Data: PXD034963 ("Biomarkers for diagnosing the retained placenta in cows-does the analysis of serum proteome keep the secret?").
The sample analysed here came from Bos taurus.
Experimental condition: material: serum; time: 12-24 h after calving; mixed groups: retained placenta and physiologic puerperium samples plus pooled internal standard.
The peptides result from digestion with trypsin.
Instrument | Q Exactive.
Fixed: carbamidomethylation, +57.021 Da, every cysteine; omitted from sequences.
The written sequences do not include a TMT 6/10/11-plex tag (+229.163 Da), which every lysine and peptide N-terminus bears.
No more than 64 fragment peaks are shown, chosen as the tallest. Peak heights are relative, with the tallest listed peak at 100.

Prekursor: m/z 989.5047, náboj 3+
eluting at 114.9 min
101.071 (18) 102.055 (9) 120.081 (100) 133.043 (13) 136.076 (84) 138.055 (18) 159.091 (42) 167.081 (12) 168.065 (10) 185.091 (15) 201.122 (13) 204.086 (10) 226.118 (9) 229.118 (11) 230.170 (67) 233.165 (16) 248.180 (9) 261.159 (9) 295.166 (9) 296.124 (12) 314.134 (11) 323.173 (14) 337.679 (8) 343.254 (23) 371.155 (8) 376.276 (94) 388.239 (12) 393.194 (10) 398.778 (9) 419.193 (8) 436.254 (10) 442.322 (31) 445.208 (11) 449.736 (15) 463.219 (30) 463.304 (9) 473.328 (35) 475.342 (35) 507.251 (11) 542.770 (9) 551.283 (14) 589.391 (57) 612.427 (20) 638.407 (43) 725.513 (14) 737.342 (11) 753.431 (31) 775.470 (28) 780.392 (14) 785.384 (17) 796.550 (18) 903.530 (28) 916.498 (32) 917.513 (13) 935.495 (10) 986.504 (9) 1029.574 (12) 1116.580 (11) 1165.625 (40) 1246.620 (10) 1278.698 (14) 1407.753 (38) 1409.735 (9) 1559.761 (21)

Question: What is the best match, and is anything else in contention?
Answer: LVFWQFDLEPSEGCLYDYVK (0.99)

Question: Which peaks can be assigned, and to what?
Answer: 376.28 is y1 | 475.34 is y2 | 638.41 is y3 | 753.43 is y4 | 916.50 is y5 | 1029.57 is y6 | 1559.76 is y11 | 780.39 is y11²⁺ | 343.25 is b1 | 442.32 is b2 | 589.39 is b3 | 775.47 is b4 | 903.53 is b5 | 1165.63 is b7 | 1278.70 is b8 | 1407.75 is b9 | 167.08 is internal PS-H2O | 185.09 is internal PS | 201.12 is internal DL-CO | 229.12 is internal DL | 296.12 is internal EPS-H2O | 314.13 is internal EPS | 371.16 is internal PSEG | 101.07 is immonium Q | 102.06 is immonium E | 120.08 is immonium F | 133.04 is immonium C(cam) | 136.08 is immonium Y | 159.09 is immonium W | 230.17 is intact tag

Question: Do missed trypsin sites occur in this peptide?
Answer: No site was missed.

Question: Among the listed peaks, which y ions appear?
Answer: y1, y2, y3, y4, y5, y6 and y11.